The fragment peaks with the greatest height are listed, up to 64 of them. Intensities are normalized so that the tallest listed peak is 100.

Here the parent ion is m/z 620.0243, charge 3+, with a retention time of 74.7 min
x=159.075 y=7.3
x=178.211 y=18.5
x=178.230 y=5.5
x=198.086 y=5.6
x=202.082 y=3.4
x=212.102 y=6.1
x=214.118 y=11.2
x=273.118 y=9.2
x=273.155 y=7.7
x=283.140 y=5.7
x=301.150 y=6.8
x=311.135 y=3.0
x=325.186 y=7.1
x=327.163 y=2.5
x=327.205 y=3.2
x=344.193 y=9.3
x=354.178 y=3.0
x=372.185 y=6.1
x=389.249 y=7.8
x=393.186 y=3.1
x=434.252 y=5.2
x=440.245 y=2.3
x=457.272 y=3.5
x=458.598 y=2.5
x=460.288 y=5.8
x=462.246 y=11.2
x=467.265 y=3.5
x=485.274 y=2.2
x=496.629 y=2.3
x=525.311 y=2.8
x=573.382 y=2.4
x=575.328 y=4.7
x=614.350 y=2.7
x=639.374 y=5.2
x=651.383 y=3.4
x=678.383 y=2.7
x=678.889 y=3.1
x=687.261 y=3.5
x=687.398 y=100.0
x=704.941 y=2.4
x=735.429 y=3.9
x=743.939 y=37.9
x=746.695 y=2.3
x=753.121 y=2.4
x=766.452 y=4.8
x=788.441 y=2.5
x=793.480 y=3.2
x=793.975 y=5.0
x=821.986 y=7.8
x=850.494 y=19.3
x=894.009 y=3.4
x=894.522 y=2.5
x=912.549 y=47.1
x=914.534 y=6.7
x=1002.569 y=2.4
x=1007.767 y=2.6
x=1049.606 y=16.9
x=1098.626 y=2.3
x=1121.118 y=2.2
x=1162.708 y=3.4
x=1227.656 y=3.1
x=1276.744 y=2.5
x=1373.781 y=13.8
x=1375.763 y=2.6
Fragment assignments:
1373.78,y(11)
687.40,y(11)^2+
458.60,y(11)^3+
743.94,y(12)^2+ +I
372.19,b(2) +K(+114.04)E
485.27,b(3) +I
678.89,y(11)-NH3^2+
735.43,y(12)-NH3^2+
354.18,b(2)-H2O
467.27,b(3)-H2O
344.19,a(2)
457.27,a(3)
614.35,p-NH3^3+
Matches:
#1 K(+114.04)EIKQLKQVIETMR, possible, 55%

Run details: The sample was sourced from Homo sapiens. The sample: strain: HEK293T; material: cells; extract: K-ε-GG ubiquitin remnant peptide enrichment. The peptides come from proteins digested with trypsin. Mass spectrometer Orbitrap Fusion Lumos, fragmentation HCD.